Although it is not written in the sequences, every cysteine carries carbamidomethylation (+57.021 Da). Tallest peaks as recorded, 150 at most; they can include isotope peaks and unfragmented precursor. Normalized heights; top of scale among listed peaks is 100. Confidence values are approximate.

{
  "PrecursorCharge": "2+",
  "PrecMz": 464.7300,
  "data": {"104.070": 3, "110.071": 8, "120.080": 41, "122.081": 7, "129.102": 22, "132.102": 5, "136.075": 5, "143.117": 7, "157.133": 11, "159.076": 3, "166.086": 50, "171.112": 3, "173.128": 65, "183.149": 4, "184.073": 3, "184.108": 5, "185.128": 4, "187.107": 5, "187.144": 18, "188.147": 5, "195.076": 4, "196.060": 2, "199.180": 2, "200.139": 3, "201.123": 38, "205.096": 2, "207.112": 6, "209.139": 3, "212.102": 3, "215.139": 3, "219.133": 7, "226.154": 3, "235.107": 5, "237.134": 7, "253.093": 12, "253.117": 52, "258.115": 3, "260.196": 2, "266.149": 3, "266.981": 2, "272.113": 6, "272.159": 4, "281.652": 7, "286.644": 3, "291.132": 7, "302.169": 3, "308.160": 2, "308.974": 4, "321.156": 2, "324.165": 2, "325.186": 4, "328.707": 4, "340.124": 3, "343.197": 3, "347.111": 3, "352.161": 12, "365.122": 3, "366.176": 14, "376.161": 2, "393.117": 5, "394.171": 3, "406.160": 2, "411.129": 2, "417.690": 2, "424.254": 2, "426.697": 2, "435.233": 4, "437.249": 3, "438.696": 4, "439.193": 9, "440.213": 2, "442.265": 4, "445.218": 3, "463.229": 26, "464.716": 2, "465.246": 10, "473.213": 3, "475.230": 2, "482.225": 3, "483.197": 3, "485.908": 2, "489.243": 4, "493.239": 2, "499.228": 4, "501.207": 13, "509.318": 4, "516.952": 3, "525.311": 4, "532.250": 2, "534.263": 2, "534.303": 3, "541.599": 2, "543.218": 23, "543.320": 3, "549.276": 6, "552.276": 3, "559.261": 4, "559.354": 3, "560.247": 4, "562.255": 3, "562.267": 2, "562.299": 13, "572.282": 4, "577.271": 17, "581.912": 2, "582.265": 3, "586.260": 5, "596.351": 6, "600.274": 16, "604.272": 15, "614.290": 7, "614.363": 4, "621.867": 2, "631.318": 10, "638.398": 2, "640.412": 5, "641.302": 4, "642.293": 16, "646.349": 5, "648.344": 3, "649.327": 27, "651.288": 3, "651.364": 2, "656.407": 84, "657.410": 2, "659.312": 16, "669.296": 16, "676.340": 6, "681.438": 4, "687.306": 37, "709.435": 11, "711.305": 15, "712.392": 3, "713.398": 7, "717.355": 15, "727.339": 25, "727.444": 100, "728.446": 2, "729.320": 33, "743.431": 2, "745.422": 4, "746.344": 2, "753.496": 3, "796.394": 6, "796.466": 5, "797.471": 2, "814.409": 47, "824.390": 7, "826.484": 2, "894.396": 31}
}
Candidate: NPIDHVSF, 0.99
Modified residues: none; Formula: C42H61N11O13; Theoretical neutral mass: 927.4450 Da; Error: +0.4 ppm; Explained intensity: 32%; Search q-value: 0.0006; Observed mass: 927.445 Da; Residues the ladder does not order: none
Peaks accounted for: 110.07: Imm-H, 120.08: Imm-F, 166.09: y1, 184.11: a2, 195.08: b2-17, 212.10: b2, 235.11: y2-18, 253.12: y2, 308.16: b3-17, 324.17: internal HVS, 325.19: b3, 352.16: internal DHV, 366.18: internal IDH, 439.19: internal DHVS, 440.21: b4, 463.23: internal PIDH, 465.25: internal IDHV, 489.24: y4, 549.28: a5, 559.26: b5-18, 560.25: b5-17, 562.30: internal PIDHV, 577.27: b5, 586.26: y5-18, 604.27: y5, 648.34: a6, 649.33: internal PIDHVS, 659.31: b6-17, 676.34: b6, 717.36: y6, 746.34: b7-17, 796.39: y7-18, 814.41: y7

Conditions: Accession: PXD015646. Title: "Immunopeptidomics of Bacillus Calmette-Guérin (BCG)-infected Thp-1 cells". The peptides were not produced by a protease digestion step. Spectrometer: Orbitrap Fusion Lumos.